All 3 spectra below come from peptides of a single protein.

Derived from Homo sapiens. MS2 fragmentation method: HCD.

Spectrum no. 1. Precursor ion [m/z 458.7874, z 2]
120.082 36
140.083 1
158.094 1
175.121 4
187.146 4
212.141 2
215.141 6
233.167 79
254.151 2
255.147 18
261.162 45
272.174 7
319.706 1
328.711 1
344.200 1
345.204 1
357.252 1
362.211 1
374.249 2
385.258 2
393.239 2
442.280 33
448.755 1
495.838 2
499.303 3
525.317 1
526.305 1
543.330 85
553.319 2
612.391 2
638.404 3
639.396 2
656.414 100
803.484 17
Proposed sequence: LFITGLPR [0.99]
Ions assigned: y6 (656.414), y5 (543.330), a2 (233.167), b2 (261.162), imm(F) (120.082), y4 (442.280), y2-NH3 (255.147), y7 (803.484), y2 (272.174), int IT (215.141), int IT-CO (187.146), y1 (175.121), y6-H2O (638.404), y3 (385.258), y7-H2O^2 (393.239), b3 (374.249), y6^2 (328.711), int FIT (362.211), y5-H2O (525.317), y6-H2O^2 (319.706), y5-NH3 (526.305), int FIT-H2O (344.200), y1-NH3 (158.094)

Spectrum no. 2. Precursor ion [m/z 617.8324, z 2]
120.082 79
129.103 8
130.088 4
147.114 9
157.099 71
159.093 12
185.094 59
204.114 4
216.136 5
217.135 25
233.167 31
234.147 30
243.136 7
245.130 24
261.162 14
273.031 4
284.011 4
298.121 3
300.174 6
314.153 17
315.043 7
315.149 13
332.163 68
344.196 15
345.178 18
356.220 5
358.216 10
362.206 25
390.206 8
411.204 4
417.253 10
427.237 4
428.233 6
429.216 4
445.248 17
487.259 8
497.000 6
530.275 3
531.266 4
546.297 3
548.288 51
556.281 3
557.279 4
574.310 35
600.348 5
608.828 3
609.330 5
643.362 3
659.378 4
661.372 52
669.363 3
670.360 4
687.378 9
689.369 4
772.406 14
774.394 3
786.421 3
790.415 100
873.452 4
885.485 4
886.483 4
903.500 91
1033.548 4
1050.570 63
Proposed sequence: SPFLELWQSK [0.99]
Ions assigned: y6 (790.415), y7 (903.500), imm(F) (120.082), a2 (157.099), b3 (332.163), y8 (1050.570), b2 (185.094), y5 (661.372), y4 (548.288), y9^2 (574.310), int FL-CO (233.167), y2 (234.147), int PF-CO (217.135), y3 (362.206), int PF (245.130), y3-NH3 (345.178), b3-H2O (314.153), b4 (445.248), y3-H2O (344.196), int FL (261.162), y6-H2O (772.406), int WQ (315.149), imm(W) (159.093), a4 (417.253), int PFL (358.216), y1 (147.114), b6 (687.378), int PFLE (487.259), y1-H2O (129.103), int FLE (390.206), int LE (243.136), int LWQ (428.233), int LW (300.174), int PFLEL (600.348), y2-H2O (216.136), int LEL (356.220), int ELW (429.216), y7-H2O isotope (886.483), y1-NH3 (130.088), int ELWQ (557.279), b7 (873.452), y7-H2O (885.485), int ELW-H2O (411.204), y8-NH3 (1033.548), a6 (659.378), b4-H2O (427.237), b5-H2O (556.281), y4-H2O (530.275), b6-H2O (669.363), precursor-H2O^2 (608.828), y5-H2O (643.362), int PFLELW (786.421)

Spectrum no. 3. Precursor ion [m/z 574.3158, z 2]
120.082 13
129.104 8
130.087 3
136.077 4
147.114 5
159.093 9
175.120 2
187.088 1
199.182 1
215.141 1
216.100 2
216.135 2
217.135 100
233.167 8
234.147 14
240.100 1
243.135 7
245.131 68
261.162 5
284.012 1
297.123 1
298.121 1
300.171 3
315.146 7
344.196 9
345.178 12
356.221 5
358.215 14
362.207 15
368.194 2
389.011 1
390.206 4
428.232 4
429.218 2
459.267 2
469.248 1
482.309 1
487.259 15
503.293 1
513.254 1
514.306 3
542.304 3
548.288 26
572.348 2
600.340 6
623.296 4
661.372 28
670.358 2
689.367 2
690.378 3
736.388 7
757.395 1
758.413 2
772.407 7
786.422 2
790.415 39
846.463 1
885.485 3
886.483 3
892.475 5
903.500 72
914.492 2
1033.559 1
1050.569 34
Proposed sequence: PFLELWQSK [0.99]
Ions assigned: a2 (217.135), y7 (903.500), b2 (245.131), y6 (790.415), y8 (1050.569), y5 (661.372), y4 (548.288), y3 (362.207), b4 (487.259), y2 (234.147), b3 (358.215), imm(F) (120.082), y3-NH3 (345.178), y3-H2O (344.196), imm(W) (159.093), y1-H2O (129.104), int FL-CO (233.167), int WQ (315.146), y6-H2O (772.407), int LE (243.135), b5 (600.340), y1 (147.114), int FL (261.162), int LEL (356.221), int FLE (390.206), int LWQ (428.232), int LW (300.171), int LELW (542.304), y7-NH3 (886.483), y7-H2O (885.485), y1-NH3 (130.087), b6 (786.422), a5 (572.348), int ELW (429.218), y2-H2O (216.135), a4 (459.267), b7 (914.492), int QS (216.100), int LE-CO (215.141), b4-H2O (469.248), int FLEL (503.293)

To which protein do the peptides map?
Mechanosensitive cation channel TMEM63A (TMEM63A, O94886).

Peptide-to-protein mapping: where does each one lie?
SPFLELWQSK (4-13), PFLELWQSK (5-13), LFITGLPR (230-237).

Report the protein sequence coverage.
Coverage by residue: 18 of 807 (2%).